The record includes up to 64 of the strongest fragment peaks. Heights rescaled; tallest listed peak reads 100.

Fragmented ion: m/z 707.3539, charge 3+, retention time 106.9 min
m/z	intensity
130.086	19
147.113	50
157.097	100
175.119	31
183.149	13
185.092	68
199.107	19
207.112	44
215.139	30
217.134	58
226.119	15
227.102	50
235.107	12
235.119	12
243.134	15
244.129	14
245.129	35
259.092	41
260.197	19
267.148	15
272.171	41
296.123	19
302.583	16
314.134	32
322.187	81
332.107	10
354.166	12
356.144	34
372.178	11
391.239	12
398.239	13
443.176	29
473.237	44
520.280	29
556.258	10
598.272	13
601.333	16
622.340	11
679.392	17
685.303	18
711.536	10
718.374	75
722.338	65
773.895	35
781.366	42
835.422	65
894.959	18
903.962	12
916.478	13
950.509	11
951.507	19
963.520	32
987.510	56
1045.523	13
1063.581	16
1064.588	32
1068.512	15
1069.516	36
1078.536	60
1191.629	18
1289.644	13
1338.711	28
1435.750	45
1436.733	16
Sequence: SPEELEPFLDKISDEMLK
ID confidence: 99%
Elemental formula: C94H150N20O33S
Calculated monoisotopic mass: 2119.0395 Da
Precursor error: +0.2 ppm
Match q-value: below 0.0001
Protein's organism: Cajanus cajan
Observed mass: 2119.040 Da
Residues the ladder does not order: S1-P2, P7-F8, S13-D14
Peak identities:
130.09 y1-17
147.11 y1
157.10 a2
185.09 b2
199.11 internal PE-28
215.14 internal EL-28
217.13 internal PF-28
227.10 internal PE
243.13 internal EL
244.13 internal DK
245.13 internal PF
259.09 internal EE
260.20 y2
296.12 b3-18
314.13 b3
332.11 internal SDE
354.17 internal EEL-18
356.14 internal PEE
372.18 internal EEL
391.24 y3
443.18 b4
473.24 internal PFLD
520.28 y4
556.26 b5
598.27 internal PEELE
601.33 internal PFLDK
685.30 b6
718.37 y12(2+)
722.34 y6
773.90 y13-18(2+)
835.42 y7
894.96 y15-18(2+)
903.96 y15(2+)
963.52 y8
1078.54 y9
1191.63 y10
1435.75 y12
Apparently also in the isolation window: HPALFIVDGVSSIC[Carbamidomethyl]ALDFR/3 at m/z 706.37, with y1 175.12, b2 235.12, y2 322.19, b6 679.39, y6 781.37, b9 950.51, y9 1068.51

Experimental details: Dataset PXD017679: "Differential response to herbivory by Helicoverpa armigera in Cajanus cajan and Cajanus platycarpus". The origin of the sample is Cajanus cajan. Recorded for this sample: material: leaf. Digestion enzyme: trypsin. Acquired on Q Exactive HF.